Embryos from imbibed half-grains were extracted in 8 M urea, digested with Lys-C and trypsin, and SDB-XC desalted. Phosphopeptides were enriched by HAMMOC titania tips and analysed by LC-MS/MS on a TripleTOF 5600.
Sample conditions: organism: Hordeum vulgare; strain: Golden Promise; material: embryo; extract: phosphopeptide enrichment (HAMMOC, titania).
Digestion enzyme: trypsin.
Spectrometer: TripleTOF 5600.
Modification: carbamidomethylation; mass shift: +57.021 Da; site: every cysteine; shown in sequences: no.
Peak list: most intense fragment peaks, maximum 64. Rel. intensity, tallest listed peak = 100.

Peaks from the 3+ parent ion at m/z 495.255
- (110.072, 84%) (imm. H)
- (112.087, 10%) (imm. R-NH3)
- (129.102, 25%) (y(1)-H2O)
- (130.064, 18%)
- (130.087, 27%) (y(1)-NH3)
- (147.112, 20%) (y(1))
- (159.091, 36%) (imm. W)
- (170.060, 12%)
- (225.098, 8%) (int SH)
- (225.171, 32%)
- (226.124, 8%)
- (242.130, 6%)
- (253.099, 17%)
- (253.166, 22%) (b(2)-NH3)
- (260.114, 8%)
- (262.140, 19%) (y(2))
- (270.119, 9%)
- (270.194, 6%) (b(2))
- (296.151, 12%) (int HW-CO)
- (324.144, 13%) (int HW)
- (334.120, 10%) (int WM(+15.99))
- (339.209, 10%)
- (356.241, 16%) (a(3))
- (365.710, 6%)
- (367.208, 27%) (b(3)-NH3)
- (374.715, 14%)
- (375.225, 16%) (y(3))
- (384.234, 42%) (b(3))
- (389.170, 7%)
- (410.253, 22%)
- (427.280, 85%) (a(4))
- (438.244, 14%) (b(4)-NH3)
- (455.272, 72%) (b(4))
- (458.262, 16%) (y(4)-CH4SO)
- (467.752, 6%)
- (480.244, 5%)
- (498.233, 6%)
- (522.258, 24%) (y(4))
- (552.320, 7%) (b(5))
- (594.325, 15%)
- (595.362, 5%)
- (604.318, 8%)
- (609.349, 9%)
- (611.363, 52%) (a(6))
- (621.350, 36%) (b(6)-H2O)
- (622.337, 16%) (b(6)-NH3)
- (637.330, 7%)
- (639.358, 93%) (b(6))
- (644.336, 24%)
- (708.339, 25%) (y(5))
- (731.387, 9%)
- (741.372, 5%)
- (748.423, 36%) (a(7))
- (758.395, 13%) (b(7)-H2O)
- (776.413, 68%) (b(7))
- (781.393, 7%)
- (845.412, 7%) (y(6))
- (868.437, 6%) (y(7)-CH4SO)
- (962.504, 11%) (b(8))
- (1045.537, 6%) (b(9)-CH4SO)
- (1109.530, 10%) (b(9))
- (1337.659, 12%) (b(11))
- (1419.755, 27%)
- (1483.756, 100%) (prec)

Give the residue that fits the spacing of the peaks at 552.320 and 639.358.
The residue matching the gap of 87.038 is serine (S), residue mass 87.032.

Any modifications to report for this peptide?
Reportable modification: yes; oxidation on M9.

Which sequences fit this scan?
RLNAPSHWM(+15.99)LDK - confident, 99%

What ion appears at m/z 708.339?
At m/z 708.339 the ion is y(5), which denotes the last 5 residues (WMLDK), charge 1+.

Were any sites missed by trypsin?
The chain stayed uncut after R1, which makes 1.

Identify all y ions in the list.
y1, y2, y3, y4, y5 and y6.

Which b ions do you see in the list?
b2, b3, b4, b5, b6, b7, b8, b9 and b11.